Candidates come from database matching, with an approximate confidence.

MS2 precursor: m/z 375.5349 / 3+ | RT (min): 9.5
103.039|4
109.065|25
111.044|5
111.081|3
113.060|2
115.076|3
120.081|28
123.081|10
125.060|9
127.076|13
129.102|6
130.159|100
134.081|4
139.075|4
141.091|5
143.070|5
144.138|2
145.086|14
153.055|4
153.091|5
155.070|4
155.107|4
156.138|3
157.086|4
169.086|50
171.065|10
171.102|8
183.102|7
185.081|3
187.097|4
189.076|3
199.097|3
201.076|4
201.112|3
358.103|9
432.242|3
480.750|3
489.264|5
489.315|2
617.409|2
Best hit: FNDMKVRKS [probable]
PTMs: none
Formula: C48H81N15O14S
Theoretical neutral mass: 1123.5808 Da
Backbone bonds with an ion: 4 of 8
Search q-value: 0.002
Stretches of unproven order: D3-M4, V6-S9
Fragment ions: 120.081 imm F | 432.242 y7²⁺ | 480.750 y8-NH3²⁺ | 489.264 y8²⁺ | 489.315 y4 | 617.409 y5

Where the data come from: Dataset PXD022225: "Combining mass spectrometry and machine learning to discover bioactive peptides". The biological source of the sample is Mus musculus. Recorded for this sample: material: brain; strain: C57BL/KS; genotype: Lepr db/+; health: lean control; time: age 15 weeks. Which protease was used? None; the peptides were measured undigested. Fragmentation was done with HCD.